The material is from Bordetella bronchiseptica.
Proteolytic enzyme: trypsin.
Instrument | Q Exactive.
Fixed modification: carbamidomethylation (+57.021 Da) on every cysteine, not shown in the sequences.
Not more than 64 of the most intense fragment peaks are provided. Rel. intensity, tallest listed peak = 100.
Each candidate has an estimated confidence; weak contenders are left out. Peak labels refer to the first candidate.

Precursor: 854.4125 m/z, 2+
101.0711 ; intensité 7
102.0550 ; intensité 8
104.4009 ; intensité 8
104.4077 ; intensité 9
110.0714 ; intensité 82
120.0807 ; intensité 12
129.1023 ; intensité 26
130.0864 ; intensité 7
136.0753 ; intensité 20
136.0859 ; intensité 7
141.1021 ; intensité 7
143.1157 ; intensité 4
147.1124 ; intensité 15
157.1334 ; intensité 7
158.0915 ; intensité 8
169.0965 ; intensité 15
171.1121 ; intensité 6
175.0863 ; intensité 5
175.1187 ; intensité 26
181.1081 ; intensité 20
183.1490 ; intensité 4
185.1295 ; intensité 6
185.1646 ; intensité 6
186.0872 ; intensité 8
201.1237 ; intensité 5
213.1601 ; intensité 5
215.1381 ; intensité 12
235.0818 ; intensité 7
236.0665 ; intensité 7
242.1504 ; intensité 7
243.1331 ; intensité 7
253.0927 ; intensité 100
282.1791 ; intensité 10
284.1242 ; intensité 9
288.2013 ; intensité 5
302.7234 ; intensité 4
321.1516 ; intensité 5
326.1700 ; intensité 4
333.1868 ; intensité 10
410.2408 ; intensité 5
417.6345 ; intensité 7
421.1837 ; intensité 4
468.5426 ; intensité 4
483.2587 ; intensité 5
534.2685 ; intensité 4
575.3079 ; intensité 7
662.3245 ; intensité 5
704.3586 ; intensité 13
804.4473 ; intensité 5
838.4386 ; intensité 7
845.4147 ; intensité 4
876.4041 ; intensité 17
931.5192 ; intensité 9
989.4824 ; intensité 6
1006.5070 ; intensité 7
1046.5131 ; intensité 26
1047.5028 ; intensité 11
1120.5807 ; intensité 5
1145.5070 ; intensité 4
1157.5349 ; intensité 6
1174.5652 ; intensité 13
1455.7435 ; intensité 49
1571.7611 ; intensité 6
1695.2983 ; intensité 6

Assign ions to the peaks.
b(2): 253.0927
H immonium: 110.0714
y(14): 1455.7435
y(10): 1046.5131
y(1): 175.1187
y(8): 876.4041
int(PA): 169.0965
y(6): 704.3586
y(11): 1174.5652
int(EL-CO): 215.1381
y(3): 333.1868
int(PAL): 282.1791
int(DPA): 284.1242
E immonium: 102.0550
y(1)-NH3: 158.0915
int(QG): 186.0872
int(AL-CO): 157.1334
int(EL): 243.1331
int(PA-CO): 141.1021
b(2)-H2O: 235.0818
int(LQ): 242.1504
y(5): 575.3079
Q immonium: 101.0711
int(GI): 171.1121
y(9): 989.4824
y(11)-NH3: 1157.5349
int(AL): 185.1295
int(PALQ): 410.2408
b(6): 662.3245
b(4): 421.1837
prec-H2O++: 845.4147
b(5): 534.2685

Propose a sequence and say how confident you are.
HDPALQGIGDELESAR, probable, 90%

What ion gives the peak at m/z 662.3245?
The annotation at m/z 662.3245 is b(6), which stands for the first 6 residues (HDPALQ), charge 1+.